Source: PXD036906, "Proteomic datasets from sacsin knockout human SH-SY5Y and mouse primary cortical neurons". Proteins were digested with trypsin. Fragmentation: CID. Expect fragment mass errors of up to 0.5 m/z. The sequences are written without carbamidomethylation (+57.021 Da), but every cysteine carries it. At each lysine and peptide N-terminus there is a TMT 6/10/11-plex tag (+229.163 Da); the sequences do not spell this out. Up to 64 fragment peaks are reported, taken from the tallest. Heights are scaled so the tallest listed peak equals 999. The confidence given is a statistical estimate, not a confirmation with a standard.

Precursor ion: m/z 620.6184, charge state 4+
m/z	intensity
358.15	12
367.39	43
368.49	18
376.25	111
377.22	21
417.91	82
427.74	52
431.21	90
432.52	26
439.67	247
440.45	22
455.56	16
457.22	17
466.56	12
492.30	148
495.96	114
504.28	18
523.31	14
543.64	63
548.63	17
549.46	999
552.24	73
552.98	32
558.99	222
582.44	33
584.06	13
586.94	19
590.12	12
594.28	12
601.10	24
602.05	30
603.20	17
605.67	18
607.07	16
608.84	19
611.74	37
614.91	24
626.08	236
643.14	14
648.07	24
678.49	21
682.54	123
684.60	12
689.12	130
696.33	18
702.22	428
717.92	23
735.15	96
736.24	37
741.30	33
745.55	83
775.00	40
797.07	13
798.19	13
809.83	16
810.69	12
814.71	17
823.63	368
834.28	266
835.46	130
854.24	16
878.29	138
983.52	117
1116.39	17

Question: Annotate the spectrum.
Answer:
376.25 y1
367.39 y2 2+
431.21 y3 2+
495.96 y4 2+
552.24 y5 2+
626.08 y6 2+
682.54 y7 2+
717.92 y8 2+
775.00 y9 2+
823.63 y10 2+
549.46 y10 3+
582.44 y11 3+
735.15 b5
834.28 b6
558.99 b9 2+
689.12 b11 2+
745.55 b12 2+
377.22 y1 isotope
835.46 b6 isotope

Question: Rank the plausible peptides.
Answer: GVAYDVPNAIFLEQKK [99%]

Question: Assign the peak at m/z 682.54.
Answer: The ion at m/z 682.54 is y7 2+, corresponding to the last 7 residues (IFLEQKK), charge 2+.